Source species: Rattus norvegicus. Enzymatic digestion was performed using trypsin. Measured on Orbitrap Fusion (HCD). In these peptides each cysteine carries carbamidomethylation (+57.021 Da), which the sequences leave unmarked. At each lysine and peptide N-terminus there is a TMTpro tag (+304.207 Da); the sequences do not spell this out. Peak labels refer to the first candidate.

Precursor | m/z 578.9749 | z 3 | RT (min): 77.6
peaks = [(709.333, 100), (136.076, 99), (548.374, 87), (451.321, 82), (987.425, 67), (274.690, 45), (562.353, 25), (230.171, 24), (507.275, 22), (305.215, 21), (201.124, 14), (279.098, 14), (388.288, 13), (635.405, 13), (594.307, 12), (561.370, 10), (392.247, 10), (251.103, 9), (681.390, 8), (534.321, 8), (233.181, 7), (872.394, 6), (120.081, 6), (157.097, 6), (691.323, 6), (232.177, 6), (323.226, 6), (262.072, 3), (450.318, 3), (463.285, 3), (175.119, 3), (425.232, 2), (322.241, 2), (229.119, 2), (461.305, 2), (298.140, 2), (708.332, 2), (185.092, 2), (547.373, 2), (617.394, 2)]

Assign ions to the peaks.
imm(Y) 136.076
int(SP-CO) 157.097
int(SP) 185.092
int(LS) 201.124
int(DL) 229.119
int(DY-CO) 251.103
y2++ 274.690
int(DY) 279.098
tag ion 305.215
b1 392.247
y1 451.321
b2 507.275
y2 548.374
b3 594.307
y3-H2O 617.394
y3 635.405
b4-H2O 691.323
b4 709.333
b5 872.394
b6 987.425

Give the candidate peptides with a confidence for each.
SDSDYDLSPK
Assignment confidence: near certain, 99%
Not ruled out: none

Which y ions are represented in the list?
y1, y2 and y3.